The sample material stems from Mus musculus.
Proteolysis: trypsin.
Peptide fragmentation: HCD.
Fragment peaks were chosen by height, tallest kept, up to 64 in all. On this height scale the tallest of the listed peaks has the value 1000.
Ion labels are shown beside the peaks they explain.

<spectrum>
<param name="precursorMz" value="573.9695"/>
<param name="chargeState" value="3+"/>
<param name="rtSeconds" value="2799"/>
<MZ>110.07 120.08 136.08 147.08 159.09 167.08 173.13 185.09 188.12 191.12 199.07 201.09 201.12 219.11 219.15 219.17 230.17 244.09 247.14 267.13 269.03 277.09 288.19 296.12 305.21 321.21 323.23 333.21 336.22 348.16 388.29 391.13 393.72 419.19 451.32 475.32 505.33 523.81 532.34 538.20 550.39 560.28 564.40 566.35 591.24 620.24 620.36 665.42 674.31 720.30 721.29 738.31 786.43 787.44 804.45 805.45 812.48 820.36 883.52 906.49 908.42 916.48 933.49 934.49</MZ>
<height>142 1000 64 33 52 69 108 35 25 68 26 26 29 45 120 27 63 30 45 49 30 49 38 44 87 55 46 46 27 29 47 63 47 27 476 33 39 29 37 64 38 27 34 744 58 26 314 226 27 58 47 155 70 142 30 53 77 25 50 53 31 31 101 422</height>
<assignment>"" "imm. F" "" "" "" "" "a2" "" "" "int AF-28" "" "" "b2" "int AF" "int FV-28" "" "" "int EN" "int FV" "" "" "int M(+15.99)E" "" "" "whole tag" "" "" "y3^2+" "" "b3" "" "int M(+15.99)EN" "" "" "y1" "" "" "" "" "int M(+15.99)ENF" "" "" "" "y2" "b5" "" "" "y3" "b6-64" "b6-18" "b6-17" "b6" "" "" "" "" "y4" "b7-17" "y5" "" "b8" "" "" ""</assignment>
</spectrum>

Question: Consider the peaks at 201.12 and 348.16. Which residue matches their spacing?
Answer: Subtraction gives 147.04, which matches the residue mass of methionine (M) with oxidation (147.04).

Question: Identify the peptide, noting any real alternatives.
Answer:
1) TVM(+15.99)ENFVAFVDK(+304.21) - 99%

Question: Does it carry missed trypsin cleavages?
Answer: Zero missed sites.

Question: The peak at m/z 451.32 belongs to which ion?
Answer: That's y1 at m/z 451.32, in other words the last residue (K), charge 1+.